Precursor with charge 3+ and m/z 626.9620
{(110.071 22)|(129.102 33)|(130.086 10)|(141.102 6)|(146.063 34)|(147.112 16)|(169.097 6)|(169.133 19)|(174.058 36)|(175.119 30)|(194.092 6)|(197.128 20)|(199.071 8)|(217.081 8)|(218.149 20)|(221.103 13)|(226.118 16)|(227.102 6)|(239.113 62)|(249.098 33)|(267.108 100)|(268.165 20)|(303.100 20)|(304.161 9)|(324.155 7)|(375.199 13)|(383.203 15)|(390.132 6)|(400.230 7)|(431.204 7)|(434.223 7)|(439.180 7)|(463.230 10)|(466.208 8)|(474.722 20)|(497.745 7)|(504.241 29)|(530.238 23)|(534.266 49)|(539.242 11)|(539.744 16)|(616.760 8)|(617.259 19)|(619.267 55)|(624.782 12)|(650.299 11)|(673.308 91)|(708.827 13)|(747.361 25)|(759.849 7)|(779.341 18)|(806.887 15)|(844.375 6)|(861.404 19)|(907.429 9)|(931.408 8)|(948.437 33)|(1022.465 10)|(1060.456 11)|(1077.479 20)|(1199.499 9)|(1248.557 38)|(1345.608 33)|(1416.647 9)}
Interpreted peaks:
m/z 110.071: Imm-H
m/z 129.102: y1-H2O
m/z 130.086: y1-NH3
m/z 141.102: int. AP-CO
m/z 147.112: y1
m/z 169.097: int. AP
m/z 169.133: int. PV-CO
m/z 197.128: int. PV
m/z 199.071: int. ES-H2O
m/z 217.081: int. ES
m/z 218.149: y2
m/z 227.102: int. EP
m/z 239.113: a2
m/z 249.098: b2-H2O
m/z 267.108: b2
m/z 268.165: int. PVA
m/z 324.155: int. PPE
m/z 434.223: y4
m/z 439.180: int. PPED
m/z 463.230: b4
m/z 534.266: b5
m/z 624.782: y11++
m/z 650.299: y6
m/z 673.308: y12++
m/z 708.827: y13++
m/z 779.341: y7
m/z 806.887: y15++
m/z 907.429: y8
m/z 1022.465: y9
m/z 1248.557: y11
m/z 1345.608: y12
m/z 1416.647: y13
Interpretation: HEPVAPPEDKESESEAK
Estimated probability: 99%
PTMs: none | Molecular formula: C79H123N21O32 | Calculated monoisotopic mass: 1877.8643 Da | Bond coverage: 11 of 16 | From protein: Phosphatidate cytidylyltransferase 2 (CDS2, O95674) | Measured neutral mass: 1877.864 Da

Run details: This sample is of Homo sapiens origin. The sample: clinical group: histologically normal; time: adult; material: retina; extract: basic reversed-phase peptide fractionation; method: basic reversed-phase fractionation, LTQ Orbitrap Elite; fraction: 08. Tandem mass spectra were obtained by HCD.